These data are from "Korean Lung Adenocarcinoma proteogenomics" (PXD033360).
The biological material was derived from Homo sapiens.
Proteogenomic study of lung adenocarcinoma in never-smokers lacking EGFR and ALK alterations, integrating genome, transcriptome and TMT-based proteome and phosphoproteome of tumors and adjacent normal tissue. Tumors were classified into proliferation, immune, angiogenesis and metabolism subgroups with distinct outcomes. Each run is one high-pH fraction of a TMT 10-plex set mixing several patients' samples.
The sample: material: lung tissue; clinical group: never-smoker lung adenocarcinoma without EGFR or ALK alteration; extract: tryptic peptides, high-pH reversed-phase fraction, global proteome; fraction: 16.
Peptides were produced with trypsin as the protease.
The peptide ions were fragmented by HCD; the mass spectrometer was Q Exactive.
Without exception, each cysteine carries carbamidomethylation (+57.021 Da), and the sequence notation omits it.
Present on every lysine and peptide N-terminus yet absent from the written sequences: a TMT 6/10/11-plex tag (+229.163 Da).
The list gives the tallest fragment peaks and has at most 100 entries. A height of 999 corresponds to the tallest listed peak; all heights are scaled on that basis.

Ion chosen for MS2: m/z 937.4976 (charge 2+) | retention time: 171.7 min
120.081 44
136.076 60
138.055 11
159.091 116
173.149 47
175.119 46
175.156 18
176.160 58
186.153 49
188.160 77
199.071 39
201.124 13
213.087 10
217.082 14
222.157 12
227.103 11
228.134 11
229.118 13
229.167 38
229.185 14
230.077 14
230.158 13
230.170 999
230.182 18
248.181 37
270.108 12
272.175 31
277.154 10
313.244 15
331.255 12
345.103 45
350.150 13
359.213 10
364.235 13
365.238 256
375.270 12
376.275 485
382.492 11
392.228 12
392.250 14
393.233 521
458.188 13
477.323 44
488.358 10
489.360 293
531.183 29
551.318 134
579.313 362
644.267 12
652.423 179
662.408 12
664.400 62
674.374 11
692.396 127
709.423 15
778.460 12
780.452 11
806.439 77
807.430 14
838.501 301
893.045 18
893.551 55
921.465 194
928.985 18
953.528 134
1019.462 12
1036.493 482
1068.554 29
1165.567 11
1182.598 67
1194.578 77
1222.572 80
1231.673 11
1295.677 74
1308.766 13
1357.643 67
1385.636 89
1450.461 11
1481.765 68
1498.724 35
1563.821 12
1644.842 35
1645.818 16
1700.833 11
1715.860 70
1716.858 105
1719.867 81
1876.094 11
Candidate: YWLNDDWYLK (prob. 99%)
Molecular formula: C86[13C]8H130N16[15N]2O22
Theoretical neutral mass: 1872.9816 Da
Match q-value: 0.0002
From protein: Polyunsaturated fatty acid 5-lipoxygenase (ALOX5, P09917)
Location: 75-84
Taxon: Homo sapiens
Stretches of unproven order: none
Peak labels:
  230.170 intact tag
  393.233 b(1)
  376.275 y(1)
  1036.493 b(6)
  579.313 b(2)
  838.501 y(4)
  489.360 y(2)
  365.238 a(1)
  921.465 b(5)
  652.423 y(3)
  551.318 a(2)
  953.528 y(5)
  692.396 b(3)
  159.091 immonium W
  1385.636 b(8)
  1222.572 b(7)
  1194.578 a(7)
  806.439 b(4)
  1295.677 y(8)
  1481.765 y(9)
  1182.598 y(7)
  1357.643 a(8)
  664.400 a(3)
  136.076 immonium Y
  345.103 int(NDD)
  1498.724 b(9)
  531.183 int(NDDW)
  1068.554 y(6)
  928.985 p-NH3^2+
  230.077 int(ND)
  458.188 int(LNDD)
  350.150 int(WY)
  1019.462 b(6)-NH3
  228.134 int(LN)
  1165.567 y(7)-NH3
  277.154 int(YL)